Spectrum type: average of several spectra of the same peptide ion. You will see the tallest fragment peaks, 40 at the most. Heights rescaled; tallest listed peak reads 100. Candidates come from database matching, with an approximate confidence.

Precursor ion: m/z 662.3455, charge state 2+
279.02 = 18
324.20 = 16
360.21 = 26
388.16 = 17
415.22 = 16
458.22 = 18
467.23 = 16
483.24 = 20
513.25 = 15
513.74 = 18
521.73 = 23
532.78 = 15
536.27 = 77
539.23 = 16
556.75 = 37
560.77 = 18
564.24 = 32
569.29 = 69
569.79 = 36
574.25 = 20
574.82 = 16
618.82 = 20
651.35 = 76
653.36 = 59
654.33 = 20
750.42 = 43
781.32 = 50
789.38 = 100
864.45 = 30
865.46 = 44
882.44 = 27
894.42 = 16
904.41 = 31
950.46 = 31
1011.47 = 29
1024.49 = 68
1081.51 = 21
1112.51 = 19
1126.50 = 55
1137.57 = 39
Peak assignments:
- internal IC(+57.02)N, 388.16
- y10-NH3++, 560.77
- y10++, 569.29
- y10++ isotope, 569.79
- b5, 574.25
- y11++, 618.82
- y6, 651.35
- y7, 750.42
- y8, 864.45
- y9, 1024.49
- y10, 1137.57
Possible sequences:
  SVIC(+57.02)NVHGVNPK, probability 0.99
Chemical formula: C56H94N18O17S
Theoretical neutral mass: 1322.6765 Da
Matched intensity: 33%
Order taken from the database: H7-K12

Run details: The sample was taken from Zea mays. Fragmented using CID.